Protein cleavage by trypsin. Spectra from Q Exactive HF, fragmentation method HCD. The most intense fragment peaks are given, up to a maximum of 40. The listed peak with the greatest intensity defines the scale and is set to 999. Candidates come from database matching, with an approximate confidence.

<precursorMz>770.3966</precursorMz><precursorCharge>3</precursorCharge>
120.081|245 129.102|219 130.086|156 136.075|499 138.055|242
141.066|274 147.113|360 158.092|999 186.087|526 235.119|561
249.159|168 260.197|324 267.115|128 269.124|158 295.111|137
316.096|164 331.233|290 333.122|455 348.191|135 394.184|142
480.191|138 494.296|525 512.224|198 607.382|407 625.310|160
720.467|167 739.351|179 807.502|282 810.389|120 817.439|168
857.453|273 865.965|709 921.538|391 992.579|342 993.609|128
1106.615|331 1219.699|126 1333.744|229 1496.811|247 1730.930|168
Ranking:
1) NAM[Oxidation]FVPHYNLNANSIIYALK (near certain, 99%)
Chemical formula: C106H161N27O29S | Calculated monoisotopic mass: 2308.1674 Da | Precursor mass error: +0.2 ppm | Share of listed intensity explained: 91% | Bonds covered: 18 of 19 | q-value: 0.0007 | Neutral mass: 2308.168 Da
Annotated peaks: 120.081 [imm. F], 129.102 [y1-H2O], 130.086 [y1-NH3], 136.075 [imm. Y], 147.113 [y1], 158.092 [a2], 186.087 [b2], 235.119 [PH internal], 260.197 [y2], 267.115 [M[Oxidation]F-CO internal], 269.124 [b3-CH4SO], 295.111 [M[Oxidation]F internal], 316.096 [b3-NH3], 331.233 [y3], 333.122 [b3], 348.191 [IYA internal], 480.191 [b4], 494.296 [y4], 512.224 [PHYN internal], 607.382 [y5], 625.310 [PHYNL internal], 720.467 [y6], 739.351 [PHYNLN internal], 807.502 [y7], 817.439 [y14²⁺], 857.453 [y15-NH3²⁺], 865.965 [y15²⁺], 921.538 [y8], 992.579 [y9], 1106.615 [y10], 1219.699 [y11], 1333.744 [y12], 1496.811 [y13], 1730.930 [y15]